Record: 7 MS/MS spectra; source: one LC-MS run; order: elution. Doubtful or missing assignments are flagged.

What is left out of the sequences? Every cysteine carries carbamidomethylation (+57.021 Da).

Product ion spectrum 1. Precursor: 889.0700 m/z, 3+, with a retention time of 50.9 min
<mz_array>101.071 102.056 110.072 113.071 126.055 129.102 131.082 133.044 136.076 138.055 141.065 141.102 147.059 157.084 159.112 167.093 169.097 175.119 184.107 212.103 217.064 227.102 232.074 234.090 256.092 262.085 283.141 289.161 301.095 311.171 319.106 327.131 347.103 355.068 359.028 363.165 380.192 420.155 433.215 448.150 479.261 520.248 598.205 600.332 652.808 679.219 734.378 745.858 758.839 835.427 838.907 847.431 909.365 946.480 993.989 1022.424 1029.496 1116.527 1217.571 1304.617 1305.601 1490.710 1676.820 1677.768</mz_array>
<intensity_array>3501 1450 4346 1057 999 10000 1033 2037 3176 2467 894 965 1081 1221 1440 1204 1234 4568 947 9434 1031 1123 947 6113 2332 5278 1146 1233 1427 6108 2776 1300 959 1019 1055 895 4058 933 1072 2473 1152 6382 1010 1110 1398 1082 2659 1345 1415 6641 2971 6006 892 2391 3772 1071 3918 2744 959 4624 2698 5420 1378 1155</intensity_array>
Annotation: 433.215 is y5 | 1029.496 is y11 | 1116.527 is y12 +S | 1217.571 is y13 +T | 1304.617 is y14 +S | 652.808 is y14^2+ | 1490.710 is y16 +SV | 745.858 is y16^2+ | 1676.820 is y18 +SV | 838.907 is y18^2+ | 993.989 is y21^2+ +PNV | 262.085 is b2 +(carb)-MS | 319.106 is b3 +G | 448.150 is b4 +E | 679.219 is b6 +CA | 301.095 is b3-H2O | 147.059 is a1 | 234.090 is a2 | 420.155 is a4 | 311.171 is int. PNV | 102.056 is Imm-E | 110.072 is Imm-H | 133.044 is Imm-C(cam)
Top hit: (carb)-MSGECAPNVSVSVSTSHTTISGGGSRG
Match confidence: probable, 90%

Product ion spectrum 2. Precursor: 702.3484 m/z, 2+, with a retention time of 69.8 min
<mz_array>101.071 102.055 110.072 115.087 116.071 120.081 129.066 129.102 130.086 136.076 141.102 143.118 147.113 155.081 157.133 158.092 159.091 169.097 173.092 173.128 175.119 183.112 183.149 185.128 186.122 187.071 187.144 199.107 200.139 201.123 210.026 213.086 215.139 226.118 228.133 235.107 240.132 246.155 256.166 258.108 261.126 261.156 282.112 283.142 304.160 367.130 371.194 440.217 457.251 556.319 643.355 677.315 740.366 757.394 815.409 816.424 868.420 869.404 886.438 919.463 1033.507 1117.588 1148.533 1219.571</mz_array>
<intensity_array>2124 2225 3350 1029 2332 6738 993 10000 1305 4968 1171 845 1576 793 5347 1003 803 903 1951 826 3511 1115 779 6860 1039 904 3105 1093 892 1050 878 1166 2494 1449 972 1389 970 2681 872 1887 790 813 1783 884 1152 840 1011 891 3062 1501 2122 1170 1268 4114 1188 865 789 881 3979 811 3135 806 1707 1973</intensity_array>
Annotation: 116.071 is y1 +P | 173.092 is y2 +G | 457.251 is y4 +RQ | 556.319 is y5 +V | 643.355 is y6 +S | 757.394 is y7 +N | 886.438 is y8 +E | 1033.507 is y9 +F | 1148.533 is y10 +D | 1219.571 is y11 +A | 185.128 is b2 +LA | 256.166 is b3 +A | 371.194 is b4 +D | 155.081 is y2-H2O | 283.142 is y3-H2O | 740.366 is y7-NH3 | 868.420 is y8-H2O | 869.404 is y8-NH3 | 157.133 is a2 | 187.071 is int. AD | 258.108 is int. AAD | 101.071 is Imm-Q | 102.055 is Imm-E | 120.081 is Imm-F
Top hit: LAADFENSVRQGP
Match confidence: secure, 99%

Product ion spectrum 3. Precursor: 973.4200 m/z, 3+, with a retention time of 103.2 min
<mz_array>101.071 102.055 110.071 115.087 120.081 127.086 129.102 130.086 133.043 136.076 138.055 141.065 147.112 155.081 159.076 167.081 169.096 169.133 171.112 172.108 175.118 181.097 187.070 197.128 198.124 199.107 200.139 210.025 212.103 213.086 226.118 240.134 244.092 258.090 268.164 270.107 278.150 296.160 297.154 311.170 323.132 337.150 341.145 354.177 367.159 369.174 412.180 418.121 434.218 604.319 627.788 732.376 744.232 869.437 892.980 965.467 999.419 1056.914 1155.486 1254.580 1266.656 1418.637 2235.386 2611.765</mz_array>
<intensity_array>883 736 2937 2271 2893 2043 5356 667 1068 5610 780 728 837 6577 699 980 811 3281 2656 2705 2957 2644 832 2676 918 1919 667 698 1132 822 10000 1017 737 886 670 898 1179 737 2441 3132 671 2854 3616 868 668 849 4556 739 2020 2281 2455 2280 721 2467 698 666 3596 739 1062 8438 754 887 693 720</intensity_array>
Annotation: 175.118 is y1 +R | 434.218 is y3 +CV | 604.319 is y5 +GI | 732.376 is y6 +Q | 869.437 is y7 +H | 1254.580 is y10 +PCQ | 627.788 is y10^2+ | 999.419 is y15^2+ | 1056.914 is y16^2+ +N(deam) | 187.070 is b2 +AD | 341.145 is b4 +PG | 412.180 is b5 +A | 323.132 is b4-H2O | 159.076 is a2 | 226.118 is int. PGA | 270.107 is int. DPG | 278.150 is int. PTP-H2O | 296.160 is int. PTP | 418.121 is int. PCC | 101.071 is Imm-Q | 110.071 is Imm-H | 133.043 is Imm-C(cam) | 136.076 is Imm-Y
Top hit: ADPGAPTPVN(deam)PCCYYPCQHQGICVR
Match confidence: probable, 90%

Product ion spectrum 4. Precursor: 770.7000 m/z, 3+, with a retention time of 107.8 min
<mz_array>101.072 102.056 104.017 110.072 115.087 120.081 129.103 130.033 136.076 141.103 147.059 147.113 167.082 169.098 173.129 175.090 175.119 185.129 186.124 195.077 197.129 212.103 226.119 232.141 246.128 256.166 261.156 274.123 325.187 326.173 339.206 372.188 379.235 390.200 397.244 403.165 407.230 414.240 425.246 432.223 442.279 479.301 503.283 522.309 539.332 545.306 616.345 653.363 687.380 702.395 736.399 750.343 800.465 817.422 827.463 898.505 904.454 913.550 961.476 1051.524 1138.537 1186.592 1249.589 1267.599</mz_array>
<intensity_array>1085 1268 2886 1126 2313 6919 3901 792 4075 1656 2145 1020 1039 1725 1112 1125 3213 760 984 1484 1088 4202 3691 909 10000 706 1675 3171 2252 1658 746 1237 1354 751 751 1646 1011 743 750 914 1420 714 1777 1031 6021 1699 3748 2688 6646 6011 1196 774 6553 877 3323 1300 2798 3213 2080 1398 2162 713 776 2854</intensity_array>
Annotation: 175.119 is y1 +R | 232.141 is y2 +G | 442.279 is y4 +PL | 539.332 is y5 +P | 702.395 is y6 +Y | 817.422 is y7 +D | 904.454 is y8 +S | 1051.524 is y9 +F | 1267.599 is y11 +ES | 274.123 is b2 +(carb)-MV | 522.309 is y5-NH3 | 1249.589 is y11-H2O | 147.059 is a1 | 246.128 is a2 | 102.056 is Imm-E | 120.081 is Imm-F | 136.076 is Imm-Y
Top hit: (carb)-MVPGKPMCVESFSDYPPLGR
Match confidence: probable, 90%

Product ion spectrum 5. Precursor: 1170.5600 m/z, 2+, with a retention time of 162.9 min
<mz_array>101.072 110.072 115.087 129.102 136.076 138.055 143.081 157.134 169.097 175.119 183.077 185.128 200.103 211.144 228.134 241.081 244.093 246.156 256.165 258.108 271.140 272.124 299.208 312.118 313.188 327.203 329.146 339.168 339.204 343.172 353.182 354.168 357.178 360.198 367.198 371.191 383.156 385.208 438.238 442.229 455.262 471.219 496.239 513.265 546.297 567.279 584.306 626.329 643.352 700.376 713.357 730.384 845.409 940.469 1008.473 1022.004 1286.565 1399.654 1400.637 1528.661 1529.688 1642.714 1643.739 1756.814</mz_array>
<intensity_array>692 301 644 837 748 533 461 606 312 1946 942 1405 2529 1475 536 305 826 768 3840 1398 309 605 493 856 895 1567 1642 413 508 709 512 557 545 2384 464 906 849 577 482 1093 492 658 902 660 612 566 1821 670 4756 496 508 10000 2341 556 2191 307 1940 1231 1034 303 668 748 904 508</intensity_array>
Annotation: 175.119 is y1 +R | 246.156 is y2 +A | 360.198 is y3 +N | 546.297 is y5 +SV | 643.352 is y6 +P | 730.384 is y7 +S | 845.409 is y8 +D | 1008.473 is y9 +Y | 1286.565 is y11 +DY | 1399.654 is y12 +L | 1642.714 is y14 +NE | 143.081 is b2 +AA | 256.165 is b3 +I | 327.203 is b4 +A | 455.262 is b5 +Q | 584.306 is b6 +E | 940.469 is b9 +LNE | 343.172 is y3-NH3 | 626.329 is y6-NH3 | 713.357 is y7-NH3 | 438.238 is b5-NH3 | 567.279 is b6-NH3 | 115.087 is a2 | 299.208 is a4 | 157.134 is int. AI-CO | 185.128 is int. AI | 200.103 is int. AQ | 228.134 is int. LN | 244.093 is int. NE | 258.108 is int. QE | 272.124 is int. SPS | 313.188 is int. IAQ | 329.146 is int. AQE | 339.168 is int. ELN-H2O | 353.182 is int. QEL-H2O | 357.178 is int. ELN | 371.191 is int. QEL | 442.229 is int. IAQE | 101.072 is Imm-Q | 136.076 is Imm-Y
Top hit: AAIAQELNELDYYDSPSVNAR isolated at M+1
Match confidence: probable, 85%

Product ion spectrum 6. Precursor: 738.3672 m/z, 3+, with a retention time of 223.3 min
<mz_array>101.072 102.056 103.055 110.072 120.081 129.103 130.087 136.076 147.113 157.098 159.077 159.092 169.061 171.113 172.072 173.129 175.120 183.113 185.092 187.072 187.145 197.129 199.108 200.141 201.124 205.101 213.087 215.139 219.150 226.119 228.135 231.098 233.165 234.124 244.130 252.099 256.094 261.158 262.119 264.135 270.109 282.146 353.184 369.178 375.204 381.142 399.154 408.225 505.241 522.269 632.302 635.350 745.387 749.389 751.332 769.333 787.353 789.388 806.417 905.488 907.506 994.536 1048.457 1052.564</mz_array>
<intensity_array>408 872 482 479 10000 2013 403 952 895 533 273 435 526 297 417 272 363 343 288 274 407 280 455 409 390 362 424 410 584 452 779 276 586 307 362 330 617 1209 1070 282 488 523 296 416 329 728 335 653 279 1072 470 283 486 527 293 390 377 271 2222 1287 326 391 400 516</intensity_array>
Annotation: 147.113 is y1 +K | 261.158 is y2 +N | 408.225 is y3 +F | 522.269 is y4 +N | 635.350 is y5 +L | 749.389 is y6 +N | 375.204 is y6^2+ | 806.417 is y7 +G | 905.488 is y8 +V | 1052.564 is y9 +F | 187.072 is b2 +EG | 787.353 is b8 | 1048.457 is b10 +FN | 129.103 is y1-H2O | 130.087 is y1-NH3 | 244.130 is y2-NH3 | 505.241 is y4-NH3 | 789.388 is y7-NH3 | 169.061 is b2-H2O | 270.109 is b3-H2O | 399.154 is b4-H2O | 769.333 is b8-H2O | 102.056 is a1 | 159.077 is a2 | 157.098 is int. VG | 171.113 is int. PT-CO | 172.072 is int. GN | 199.108 is int. PT | 200.141 is int. NL-CO | 213.087 is int. TE-H2O | 228.135 is int. NL | 231.098 is int. TE | 234.124 is int. FN-CO | 262.119 is int. FN | 632.302 is int. PTTAFN | 120.081 is Imm-F
Top hit: EGTEPTTAFNLFVGNLNFNK
Match confidence: secure, 99%

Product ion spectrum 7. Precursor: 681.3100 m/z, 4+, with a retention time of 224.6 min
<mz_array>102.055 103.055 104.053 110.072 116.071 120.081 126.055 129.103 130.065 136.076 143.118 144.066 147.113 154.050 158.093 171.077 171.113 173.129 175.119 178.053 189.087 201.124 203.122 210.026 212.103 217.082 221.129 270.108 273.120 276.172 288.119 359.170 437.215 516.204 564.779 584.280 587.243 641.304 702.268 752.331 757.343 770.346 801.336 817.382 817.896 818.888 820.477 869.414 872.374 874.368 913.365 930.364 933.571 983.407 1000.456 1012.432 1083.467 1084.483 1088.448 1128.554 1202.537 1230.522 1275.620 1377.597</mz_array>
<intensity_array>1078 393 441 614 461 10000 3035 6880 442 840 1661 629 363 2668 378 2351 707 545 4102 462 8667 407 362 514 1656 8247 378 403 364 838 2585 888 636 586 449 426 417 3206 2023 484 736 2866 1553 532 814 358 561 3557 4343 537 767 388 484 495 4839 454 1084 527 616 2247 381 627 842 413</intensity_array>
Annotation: 175.119 is y1 +R | 437.215 is y3 +FD | 584.280 is y4 +F | 641.304 is y5 +G | 770.346 is y6 +E | 869.414 is y7 +V | 1000.456 is y8 +M | 1128.554 is y9 +K | 564.779 is y9^2+ | 1275.620 is y10 +F | 217.082 is b2 +SE | 288.119 is b3 +A | 1088.448 is b10 | 158.093 is y1-NH3 | 273.120 is y2-NH3 | 752.331 is y6-H2O | 270.108 is b3-H2O | 189.087 is a2 | 143.118 is int. AV-CO | 171.113 is int. AV | 276.172 is int. FK | 516.204 is int. DRED | 102.055 is Imm-E | 104.053 is Imm-M | 120.081 is Imm-F
Top hit: SEAVADREDDPN(deam)FFKMVEGFFDR
Match confidence: uncertain, 55%
Other possibilities: SEAVADREDDPNFFKMVEGFFDR isolated at M+1, uncertain, 40%
Deamidation and a 13C precursor both add about 1 Da.

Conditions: This sample is of Homo sapiens origin. Cytoplasmic protein fraction of PBMCs, tryptic digestion, shotgun LC-MS/MS on a Q Exactive. The spectra were recorded with HCD fragmentation.